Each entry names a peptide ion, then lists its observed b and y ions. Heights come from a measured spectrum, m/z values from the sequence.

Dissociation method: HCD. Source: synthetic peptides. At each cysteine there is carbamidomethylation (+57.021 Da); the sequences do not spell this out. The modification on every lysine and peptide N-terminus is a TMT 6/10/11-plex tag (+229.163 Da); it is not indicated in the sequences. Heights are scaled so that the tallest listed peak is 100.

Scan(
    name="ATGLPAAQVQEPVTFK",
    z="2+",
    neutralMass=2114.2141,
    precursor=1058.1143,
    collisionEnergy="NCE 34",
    mzs=np.array([301.2073,376.2757,402.2550,459.2765,523.3442,572.3605,624.3918,669.4133,723.4603,740.4504,772.4377,811.4875,820.5130,939.5461,949.5556,1038.6145,1077.6141,1166.6731,1176.6826,1295.7157,1304.7412,1375.7783,1446.8154,1491.8369,1543.8682]),
    intensities=np.array([18,28,14,44,21,100,29,3,2,15,7,15,64,17,12,10,13,7,7,10,3,4,1,1,12]),
    ion=["b1","y1","b2","b3","y2","b4","y3","b5","y4","b6","y12++","b7","y5","b8","y6","b9","y7","b10","y8","b11","y9","y10","y11","b13","y12"]
)

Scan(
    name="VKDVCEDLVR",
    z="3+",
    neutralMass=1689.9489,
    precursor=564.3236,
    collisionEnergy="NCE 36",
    mzs=np.array([175.1190,274.1874,329.2386,343.7519,387.2714,401.2654,450.7996,502.2984,530.8149,595.3362,631.3409,652.8497,681.8661,709.3917,758.9259,791.3716,890.4400,1005.4670,1304.6920]),
    intensities=np.array([23,2,3,3,29,44,10,6,7,9,3,100,10,23,10,6,17,3,2]),
    ion=["y1","y2","b1","b2++","y3","b3++","b4++","y4","b5++","b6++","y5","b7++","y9++","b8++","b9++","y6","y7","y8","b7"]
)

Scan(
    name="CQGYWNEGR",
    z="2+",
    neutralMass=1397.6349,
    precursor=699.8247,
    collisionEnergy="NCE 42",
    mzs=np.array([175.1190,232.1404,361.1830,390.2009,475.2259,518.2595,575.2809,661.3052,738.3442,824.3686,881.3900,924.4235,1009.4486,1038.4664]),
    intensities=np.array([100,81,8,44,13,20,53,10,73,7,19,10,7,16]),
    ion=["y1","y2","y3","b1","y4","b2","b3","y5","b4","y6","y7","b5","y8","b6"]
)

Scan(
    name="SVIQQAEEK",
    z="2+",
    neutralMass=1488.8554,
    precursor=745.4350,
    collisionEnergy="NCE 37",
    mzs=np.array([317.2022,376.2757,416.2707,505.3183,529.3547,634.3609,657.4133,705.3980,785.4719,833.4566,856.5090,961.5152,985.5516,1074.5992,1114.5941,1173.6677]),
    intensities=np.array([74,56,100,42,65,29,47,44,34,26,18,28,16,21,12,8]),
    ion=["b1","y1","b2","y2","b3","y3","b4","y4","b5","y5","b6","y6","b7","y7","b8","y8"]
)

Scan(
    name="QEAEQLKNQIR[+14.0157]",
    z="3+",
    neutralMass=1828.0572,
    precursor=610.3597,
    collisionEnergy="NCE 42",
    mzs=np.array([189.1346,302.2187,358.2288,430.2773,451.2927,487.2714,507.8347,544.3202,558.3085,571.8640,636.3853,643.3795,671.9039,687.3511,700.4009,736.4252,764.4302,815.4097,820.9722,901.5781,928.4937,1014.6621,1142.7207,1342.8004,1471.8430]),
    intensities=np.array([100,9,35,7,4,48,4,14,33,9,4,21,14,32,21,12,21,28,6,4,13,4,4,3,3]),
    ion=["y1","y2","b1","y3","y5++","b2","y6++","y4","b3","y7++","y8++","b7++","y9++","b4","b8++","y10++","b9++","b5","b10++","y5","b6","y6","y7","y9","y10"]
)

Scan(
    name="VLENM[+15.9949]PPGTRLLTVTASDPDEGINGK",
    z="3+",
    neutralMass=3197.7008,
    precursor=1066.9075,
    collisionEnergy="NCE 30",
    mzs=np.array([329.2386,376.2757,433.2972,529.7876,547.3401,571.3653,717.4457,832.4436,846.4882,1013.5638,1058.5680,1071.0773,1177.1172,1184.1395,1184.6183,1260.6270]),
    intensities=np.array([13,7,7,7,13,7,13,13,27,13,100,80,13,20,20,7]),
    ion=["b1","y1","y2","y8++","y3","b3","y5","b5","y6","b17++","y8","b18++","b20++","y21++","b9","y10"]
)

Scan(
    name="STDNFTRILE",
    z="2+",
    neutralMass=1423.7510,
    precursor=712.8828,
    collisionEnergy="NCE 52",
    mzs=np.array([148.0604,261.1445,317.2022,374.2286,418.2499,530.3297,533.2769,631.3774,647.3198,778.4457,794.3882,892.4887,895.4359]),
    intensities=np.array([7,6,20,2,15,3,100,3,69,1,11,7,4]),
    ion=["y1","y2","b1","y3","b2","y4","b3","y5","b4","y6","b5","y7","b6"]
)